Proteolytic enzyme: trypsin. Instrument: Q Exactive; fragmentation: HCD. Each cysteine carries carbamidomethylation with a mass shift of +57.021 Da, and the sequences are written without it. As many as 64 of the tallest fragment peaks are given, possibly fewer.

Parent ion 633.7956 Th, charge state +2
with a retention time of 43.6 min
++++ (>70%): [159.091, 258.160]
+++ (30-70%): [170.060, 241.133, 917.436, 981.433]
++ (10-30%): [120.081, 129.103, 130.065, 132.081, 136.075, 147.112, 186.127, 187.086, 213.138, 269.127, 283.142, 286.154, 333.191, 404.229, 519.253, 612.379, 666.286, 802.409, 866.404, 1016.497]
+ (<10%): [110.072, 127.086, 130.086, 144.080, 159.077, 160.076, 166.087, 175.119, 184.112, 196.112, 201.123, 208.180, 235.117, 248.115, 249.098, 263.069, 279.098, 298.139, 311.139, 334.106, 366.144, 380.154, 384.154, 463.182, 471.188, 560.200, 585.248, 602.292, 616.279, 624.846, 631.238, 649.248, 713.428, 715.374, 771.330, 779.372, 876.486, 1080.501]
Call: WVDSIM[Oxidation]DAWK (0.99)
Calculated monoisotopic mass: 1265.5751 Da
Precursor error: +1.3 ppm
Fragment matches:
  129.103 y1-H2O
  130.086 y1-NH3
  147.112 y1
  159.091 immonium W
  258.160 a2
  286.154 b2
  333.191 y2
  334.106 internal-M[Oxidation]DA
  404.229 y3
  463.182 internal-DSIM[Oxidation]
  519.253 y4
  602.292 y5-CH4SO
  666.286 y5
  715.374 y6-CH4SO
  779.372 y6
  802.409 y7-CH4SO
  866.404 y7
  917.436 y8-CH4SO
  981.433 y8
  1016.497 y9-CH4SO
  1080.501 y9